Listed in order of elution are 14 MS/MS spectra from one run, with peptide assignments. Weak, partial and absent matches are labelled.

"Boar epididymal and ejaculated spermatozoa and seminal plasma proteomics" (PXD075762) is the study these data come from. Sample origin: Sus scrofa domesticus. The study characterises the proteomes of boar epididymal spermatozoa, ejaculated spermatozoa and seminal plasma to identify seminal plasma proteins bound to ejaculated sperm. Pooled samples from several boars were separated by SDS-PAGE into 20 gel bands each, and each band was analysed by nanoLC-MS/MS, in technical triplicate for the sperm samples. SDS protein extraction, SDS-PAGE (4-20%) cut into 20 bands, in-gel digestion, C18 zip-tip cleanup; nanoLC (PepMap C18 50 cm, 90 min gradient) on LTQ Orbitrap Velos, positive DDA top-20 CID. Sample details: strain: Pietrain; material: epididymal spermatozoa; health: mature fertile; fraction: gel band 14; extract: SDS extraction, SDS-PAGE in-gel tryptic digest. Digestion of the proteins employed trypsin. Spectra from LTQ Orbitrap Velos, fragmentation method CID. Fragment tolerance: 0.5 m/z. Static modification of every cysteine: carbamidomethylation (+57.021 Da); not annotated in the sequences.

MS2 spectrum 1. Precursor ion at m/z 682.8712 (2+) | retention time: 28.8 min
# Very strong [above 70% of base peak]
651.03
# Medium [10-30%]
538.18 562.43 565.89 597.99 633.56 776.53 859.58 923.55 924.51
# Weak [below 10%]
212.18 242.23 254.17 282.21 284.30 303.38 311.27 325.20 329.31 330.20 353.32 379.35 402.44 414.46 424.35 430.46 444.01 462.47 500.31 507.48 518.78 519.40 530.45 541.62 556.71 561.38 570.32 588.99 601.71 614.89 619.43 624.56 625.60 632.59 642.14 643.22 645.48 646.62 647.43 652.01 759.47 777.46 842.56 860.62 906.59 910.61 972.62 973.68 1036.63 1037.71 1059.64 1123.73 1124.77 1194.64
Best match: VAASIM(ox)NPYVKR (99%)
Formula: C60H101N17O17S; Calculated monoisotopic mass: 1363.7282 Da
Fragment ions: 303.38 is y2 +KR, 402.44 is y3 +V, 776.53 is y6 +NPY, 923.55 is y7 +M(ox), 1036.63 is y8 +I, 1123.73 is y9 +S, 562.43 is y9 2+, 1194.64 is y10 +A, 597.99 is y10 2+, 633.56 is y11 2+ +A, 242.23 is b3 +VAA, 329.31 is b4 +S, 645.48 is y5-NH3, 759.47 is y6-NH3, 906.59 is y7-NH3, 311.27 is b4-H2O, 424.35 is b5-H2O, 561.38 is a6, 646.62 is y5-NH3 isotope, 777.46 is y6 isotope, 924.51 is y7 isotope, 1037.71 is y8 isotope

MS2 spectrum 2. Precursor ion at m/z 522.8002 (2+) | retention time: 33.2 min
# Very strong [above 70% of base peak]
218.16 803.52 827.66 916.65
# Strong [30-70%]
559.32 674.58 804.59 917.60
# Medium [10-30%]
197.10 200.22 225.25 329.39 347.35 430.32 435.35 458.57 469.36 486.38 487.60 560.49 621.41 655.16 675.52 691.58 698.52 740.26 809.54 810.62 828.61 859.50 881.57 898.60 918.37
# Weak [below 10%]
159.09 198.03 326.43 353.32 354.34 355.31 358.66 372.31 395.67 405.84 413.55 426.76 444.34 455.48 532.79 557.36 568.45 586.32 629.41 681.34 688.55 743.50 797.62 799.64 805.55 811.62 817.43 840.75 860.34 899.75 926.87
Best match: KLEDVLEAK (99%)
Formula: C46H81N11O16; Calculated monoisotopic mass: 1043.5863 Da
Fragment ions: 218.16 is y2 +AK, 347.35 is y3 +E, 559.32 is y5 +VL, 674.58 is y6 +D, 803.52 is y7 +E, 916.65 is y8 +L, 486.38 is b4, 698.52 is b6 +VL, 827.66 is b7 +E, 898.60 is b8 +A, 200.22 is y2-H2O, 225.25 is b2-NH3, 353.32 is b3-H2O, 354.34 is b3-NH3, 469.36 is b4-NH3, 568.45 is b5-NH3, 681.34 is b6-NH3, 809.54 is b7-H2O, 881.57 is b8-NH3, 560.49 is y5 isotope, 804.59 is y7 isotope, 810.62 is b7-H2O isotope, 828.61 is b7 isotope, 899.75 is b8 isotope, 917.60 is y8 isotope

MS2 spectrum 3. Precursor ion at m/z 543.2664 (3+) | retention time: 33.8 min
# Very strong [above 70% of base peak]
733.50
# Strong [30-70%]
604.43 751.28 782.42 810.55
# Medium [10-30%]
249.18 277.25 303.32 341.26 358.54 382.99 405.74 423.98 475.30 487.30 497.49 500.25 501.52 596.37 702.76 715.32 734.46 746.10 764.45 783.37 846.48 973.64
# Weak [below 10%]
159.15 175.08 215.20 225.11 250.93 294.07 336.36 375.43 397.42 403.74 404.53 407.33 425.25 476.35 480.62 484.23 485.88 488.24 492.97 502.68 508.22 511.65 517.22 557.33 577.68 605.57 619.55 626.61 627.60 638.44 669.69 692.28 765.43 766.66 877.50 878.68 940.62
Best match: HSAEGNWIEEATKR (99%)
Formula: C69H106N22O24; Calculated monoisotopic mass: 1626.7750 Da
Fragment ions: 175.08 is y1 +R, 303.32 is y2 +K, 475.30 is y4 +AT, 604.43 is y5 +E, 733.50 is y6 +E, 846.48 is y7 +I, 423.98 is y7 2+, 517.22 is y8 2+ +W, 702.76 is y12 2+, 746.10 is y13 2+ +S, 225.11 is b2 +HS, 425.25 is b4 +AE, 596.37 is b6 +GN, 782.42 is b7 +W, 407.33 is b4-H2O, 764.45 is b7-H2O, 877.50 is b8-H2O, 382.99 is b7-H2O 2+ or y9 3+, 159.15 is immonium W, 476.35 is y4 isotope, 605.57 is y5 isotope, 734.46 is y6 isotope, 783.37 is b7 isotope, 878.68 is b8-H2O isotope

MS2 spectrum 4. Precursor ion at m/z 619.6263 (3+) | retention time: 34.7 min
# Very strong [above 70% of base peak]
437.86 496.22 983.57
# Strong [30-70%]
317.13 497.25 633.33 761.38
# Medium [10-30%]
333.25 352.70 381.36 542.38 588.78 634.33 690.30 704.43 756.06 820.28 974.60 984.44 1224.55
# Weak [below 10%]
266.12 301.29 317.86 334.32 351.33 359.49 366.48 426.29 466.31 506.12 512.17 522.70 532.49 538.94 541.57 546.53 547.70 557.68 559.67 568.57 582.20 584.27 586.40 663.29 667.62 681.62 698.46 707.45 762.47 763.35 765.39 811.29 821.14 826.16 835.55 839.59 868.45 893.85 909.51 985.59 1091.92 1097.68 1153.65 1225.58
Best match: AFQDRYSDLGAHYSAR (99%)
Formula: C81H117N25O26; Calculated monoisotopic mass: 1855.8602 Da
Fragment ions: 333.25 is y3 +SAR, 496.22 is y4 +Y, 633.33 is y5 +H, 317.13 is y5 2+, 704.43 is y6 +A, 352.70 is y6 2+, 761.38 is y7 +G, 381.36 is y7 2+, 437.86 is y8 2+ +L, 538.94 is y10 2+ +SD, 698.46 is y12 2+ +RY, 756.06 is y13 2+ +D, 820.28 is y14 2+ +Q, 868.45 is b7, 983.57 is b8 +D, 1153.65 is b10 +LG, 1224.55 is b11 +A, 681.62 is b12 2+ +H, 497.25 is y4 isotope, 634.33 is y5 isotope, 762.47 is y7 isotope, 984.44 is b8 isotope, 1225.58 is b11 isotope

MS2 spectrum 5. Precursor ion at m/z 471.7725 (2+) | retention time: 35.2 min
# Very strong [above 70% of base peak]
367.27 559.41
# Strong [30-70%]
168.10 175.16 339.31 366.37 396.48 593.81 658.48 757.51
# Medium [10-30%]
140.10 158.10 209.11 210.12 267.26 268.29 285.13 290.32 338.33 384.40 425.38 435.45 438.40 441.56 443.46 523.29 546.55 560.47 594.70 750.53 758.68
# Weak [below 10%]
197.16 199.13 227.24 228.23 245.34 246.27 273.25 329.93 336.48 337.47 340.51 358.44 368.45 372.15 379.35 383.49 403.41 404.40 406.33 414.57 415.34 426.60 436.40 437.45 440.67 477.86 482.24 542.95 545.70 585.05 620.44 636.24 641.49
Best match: QGVVVGLDR (99%)
Formula: C40H71N13O13; Calculated monoisotopic mass: 941.5294 Da
Fragment ions: 175.16 is y1 +R, 290.32 is y2 +D, 403.41 is y3 +L, 559.41 is y5 +VG, 658.48 is y6 +V, 329.93 is y6 2+, 757.51 is y7 +V, 379.35 is y7 2+, 285.13 is b3 +QGV, 384.40 is b4 +V, 641.49 is y6-NH3, 168.10 is b2-H2O, 267.26 is b3-H2O, 366.37 is b4-H2O, 367.27 is b4-NH3, 523.29 is b6-NH3, 750.53 is b8-H2O, 158.10 is a2 or y1-NH3, 368.45 is b4-NH3 isotope, 560.47 is y5 isotope, 758.68 is y7 isotope

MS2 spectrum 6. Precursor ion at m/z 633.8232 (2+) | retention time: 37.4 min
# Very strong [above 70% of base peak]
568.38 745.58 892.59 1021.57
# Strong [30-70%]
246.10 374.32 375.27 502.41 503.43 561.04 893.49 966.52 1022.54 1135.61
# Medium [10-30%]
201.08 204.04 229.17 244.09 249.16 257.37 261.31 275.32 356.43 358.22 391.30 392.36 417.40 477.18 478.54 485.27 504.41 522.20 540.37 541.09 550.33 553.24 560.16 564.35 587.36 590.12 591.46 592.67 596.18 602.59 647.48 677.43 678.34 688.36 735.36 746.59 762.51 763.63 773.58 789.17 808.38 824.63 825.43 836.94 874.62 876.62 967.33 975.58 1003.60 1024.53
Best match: MNEFLEEVKK (99%)
Formula: C56H91N13O18S; Calculated monoisotopic mass: 1265.6326 Da
Fragment ions: 275.32 is y2 +KK, 374.32 is y3 +V, 745.58 is y6 +LEE, 892.59 is y7 +F, 1021.57 is y8 +E, 1135.61 is y9 +N, 568.38 is y9 2+, 246.10 is b2 +MN, 375.27 is b3 +E, 522.20 is b4 +F, 561.04 is b9 2+, 356.43 is y3-H2O, 874.62 is y7-H2O, 1003.60 is y8-H2O, 229.17 is b2-NH3, 358.22 is b3-NH3, 975.58 is b8-NH3, 746.59 is y6 isotope, 1022.54 is y8 isotope

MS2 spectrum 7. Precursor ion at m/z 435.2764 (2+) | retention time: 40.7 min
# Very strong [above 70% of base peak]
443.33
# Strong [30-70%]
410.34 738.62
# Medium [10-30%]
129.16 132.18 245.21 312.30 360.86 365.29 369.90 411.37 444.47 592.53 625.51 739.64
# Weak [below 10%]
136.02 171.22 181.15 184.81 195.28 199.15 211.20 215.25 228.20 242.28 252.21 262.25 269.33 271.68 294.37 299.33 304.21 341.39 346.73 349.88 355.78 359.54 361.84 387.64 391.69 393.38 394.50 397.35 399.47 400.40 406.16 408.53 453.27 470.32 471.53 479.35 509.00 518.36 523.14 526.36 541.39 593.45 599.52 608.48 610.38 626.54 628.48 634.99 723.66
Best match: KIGPLVDK (60%); DVGKPLIK (5%); something else (35%)
Different peptides fit this precursor.
Fragment ions (top candidate): 262.25 is y2 +DK, 628.48 is y6, 242.28 is b2 +KI, 299.33 is b3 +G, 608.48 is b6 +PLV, 129.16 is y1-H2O, 245.21 is y2-NH3, 610.38 is y6-H2O

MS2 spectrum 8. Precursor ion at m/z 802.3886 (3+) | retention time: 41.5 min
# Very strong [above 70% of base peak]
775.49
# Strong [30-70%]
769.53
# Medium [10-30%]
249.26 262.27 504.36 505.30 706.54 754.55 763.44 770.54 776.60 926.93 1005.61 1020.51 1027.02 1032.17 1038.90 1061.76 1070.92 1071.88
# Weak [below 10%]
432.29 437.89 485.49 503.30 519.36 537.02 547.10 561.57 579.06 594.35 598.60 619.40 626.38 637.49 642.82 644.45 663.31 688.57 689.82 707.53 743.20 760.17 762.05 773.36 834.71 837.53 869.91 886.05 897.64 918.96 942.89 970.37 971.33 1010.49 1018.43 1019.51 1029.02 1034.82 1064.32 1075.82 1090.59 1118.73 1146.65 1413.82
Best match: QHSNSNM(ox)VIM(ox)LIGNKSDLESR (99%)
Formula: C97H165N31O36S2; Calculated monoisotopic mass: 2404.1475 Da
Fragment ions: 262.27 is y2 +SR, 504.36 is y4 +LE, 619.40 is y5 +D, 706.54 is y6 +S, 1005.61 is y9 +GNK, 503.30 is y9 2+, 1118.73 is y10 +I, 689.82 is y12 2+ +M(ox)L, 926.93 is y16 2+, 970.37 is y17 2+ +S, 1027.02 is y18 2+ +N, 1070.92 is y19 2+ +S, 644.45 is b11 2+, 1061.76 is y19-H2O 2+, 249.26 is b2-NH3, 1010.49 is b9-NH3

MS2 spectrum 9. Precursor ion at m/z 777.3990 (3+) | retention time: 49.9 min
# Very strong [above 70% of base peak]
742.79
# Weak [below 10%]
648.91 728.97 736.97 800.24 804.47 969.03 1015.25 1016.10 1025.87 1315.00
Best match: HTFCFGPFILHACQLLGRR (60%); something else (40%)
Fragment ions: 742.79 is y12 2+

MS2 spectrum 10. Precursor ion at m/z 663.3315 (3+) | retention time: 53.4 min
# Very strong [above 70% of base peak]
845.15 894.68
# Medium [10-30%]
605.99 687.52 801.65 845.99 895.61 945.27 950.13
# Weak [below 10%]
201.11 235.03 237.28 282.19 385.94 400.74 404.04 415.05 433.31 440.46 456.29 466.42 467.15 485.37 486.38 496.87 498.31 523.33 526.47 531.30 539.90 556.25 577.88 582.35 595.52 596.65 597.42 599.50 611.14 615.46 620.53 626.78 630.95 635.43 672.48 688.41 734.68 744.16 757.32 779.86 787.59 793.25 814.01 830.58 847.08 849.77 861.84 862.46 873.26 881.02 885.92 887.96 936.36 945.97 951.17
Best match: VTVSDLYAM(ox)GFEPSATRK (99%)
Formula: C87H138N22O29S; Calculated monoisotopic mass: 1986.9721 Da
Fragment ions: 605.99 is y11 2+, 687.52 is y12 2+ +Y, 801.65 is y14 2+ +DL, 845.15 is y15 2+ +S, 894.68 is y16 2+ +V, 945.27 is y17 2+ +T, 201.11 is b2 +VT, 615.46 is b6, 282.19 is b3-H2O

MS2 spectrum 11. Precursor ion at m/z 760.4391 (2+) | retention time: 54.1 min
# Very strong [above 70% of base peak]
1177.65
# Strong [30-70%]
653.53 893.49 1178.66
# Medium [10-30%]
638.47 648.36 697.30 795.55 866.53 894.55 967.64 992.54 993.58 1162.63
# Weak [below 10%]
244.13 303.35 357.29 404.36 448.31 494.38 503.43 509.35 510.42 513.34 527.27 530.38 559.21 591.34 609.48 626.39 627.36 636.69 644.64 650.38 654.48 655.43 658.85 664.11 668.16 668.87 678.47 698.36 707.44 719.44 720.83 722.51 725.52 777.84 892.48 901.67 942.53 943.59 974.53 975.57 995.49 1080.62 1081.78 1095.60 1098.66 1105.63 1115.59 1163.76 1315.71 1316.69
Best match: LTKPLTAFTVCLR (99%)
Formula: C69H118N18O18S; Calculated monoisotopic mass: 1518.8592 Da
Fragment ions: 448.31 is y3 +CLR, 648.36 is y5 +TV, 795.55 is y6 +F, 866.53 is y7 +A, 967.64 is y8 +T, 1080.62 is y9 +L, 1177.65 is y10 +P, 653.53 is y11 2+ +K, 654.48 is b6, 725.52 is b7 +A, 530.38 is y4-NH3, 707.44 is b7-H2O, 1178.66 is y10 isotope

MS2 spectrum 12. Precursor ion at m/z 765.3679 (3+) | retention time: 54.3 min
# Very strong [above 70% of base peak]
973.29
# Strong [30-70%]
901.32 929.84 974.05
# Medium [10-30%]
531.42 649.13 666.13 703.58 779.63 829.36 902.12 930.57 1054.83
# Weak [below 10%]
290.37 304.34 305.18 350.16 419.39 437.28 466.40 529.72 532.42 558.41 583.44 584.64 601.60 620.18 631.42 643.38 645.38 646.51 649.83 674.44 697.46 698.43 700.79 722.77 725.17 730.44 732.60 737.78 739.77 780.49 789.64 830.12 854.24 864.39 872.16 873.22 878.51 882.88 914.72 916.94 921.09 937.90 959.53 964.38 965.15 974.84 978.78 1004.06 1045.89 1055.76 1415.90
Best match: DAYSGGSVNLYHVREDGWIR (99%)
Formula: C101H148N30O32; Calculated monoisotopic mass: 2293.0876 Da
Fragment ions: 531.42 is y4, 666.13 is y10 2+, 779.63 is y12 2+ +NL, 829.36 is y13 2+ +V, 901.32 is y15 2+ +GS, 929.84 is y16 2+ +G, 973.29 is y17 2+ +S, 649.13 is y17 3+, 1054.83 is y18 2+ +Y, 703.58 is y18 3+, 350.16 is b3 +DAY, 437.28 is b4 +S, 964.38 is b10, 1004.06 is b18 2+, 620.18 is b7-H2O or y16 3+

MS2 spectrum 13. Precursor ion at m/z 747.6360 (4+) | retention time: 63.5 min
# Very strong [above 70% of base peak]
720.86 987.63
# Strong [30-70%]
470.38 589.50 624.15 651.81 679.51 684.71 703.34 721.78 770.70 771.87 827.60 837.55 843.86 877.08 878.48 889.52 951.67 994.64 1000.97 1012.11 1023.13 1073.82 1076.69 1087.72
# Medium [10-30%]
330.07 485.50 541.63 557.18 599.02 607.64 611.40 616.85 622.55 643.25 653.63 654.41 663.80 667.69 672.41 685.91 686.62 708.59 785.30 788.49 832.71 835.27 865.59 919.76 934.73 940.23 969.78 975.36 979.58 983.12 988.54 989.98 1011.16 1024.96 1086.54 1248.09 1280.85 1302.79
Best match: GIVRKVNAEGSVDDVFSQVCTHLDTLK (99%)
Formula: C128H211N37O43S; Calculated monoisotopic mass: 2986.5182 Da
Fragment ions: 589.50 is y5, 827.60 is y7 +TH, 987.63 is y8 +C, 1086.54 is y9 +V, 889.52 is y15 2+, 1011.16 is y18 2+ +GSV, 940.23 is y25 3+, 653.63 is b6, 663.80 is b13 2+, 720.86 is b14 2+ +D, 770.70 is b15 2+ +V, 843.86 is b16 2+ +F, 951.67 is b18 2+ +SQ, 1000.97 is b19 2+ +V, 708.59 is y6-H2O, 835.27 is b16-H2O 2+, 988.54 is y8 isotope

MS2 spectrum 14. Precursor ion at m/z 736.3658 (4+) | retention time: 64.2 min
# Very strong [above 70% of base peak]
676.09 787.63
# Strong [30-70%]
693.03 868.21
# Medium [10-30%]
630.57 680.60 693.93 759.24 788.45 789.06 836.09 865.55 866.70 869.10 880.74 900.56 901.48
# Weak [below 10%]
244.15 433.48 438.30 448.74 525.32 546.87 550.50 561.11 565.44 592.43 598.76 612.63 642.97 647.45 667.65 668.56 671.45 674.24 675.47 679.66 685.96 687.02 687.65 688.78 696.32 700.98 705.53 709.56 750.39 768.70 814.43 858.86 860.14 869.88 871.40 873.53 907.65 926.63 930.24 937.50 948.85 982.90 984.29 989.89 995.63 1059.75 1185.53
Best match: VGSPPLEKFNNWGGSLSLGHPFGATGCR (99%)
Formula: C131H196N38O38S; Calculated monoisotopic mass: 2941.4293 Da
Fragment ions: 865.55 is y8, 630.57 is y12 2+, 759.24 is y15 2+ +GSL, 787.63 is y16 2+ +G, 880.74 is y17 2+ +W, 836.09 is y23 3+, 868.21 is y24 3+ +P, 900.56 is y25 3+ +P, 244.15 is b3 +VGS, 438.30 is b5 +PP, 680.60 is b7 +LE, 592.43 is b11 2+, 866.70 is y8 isotope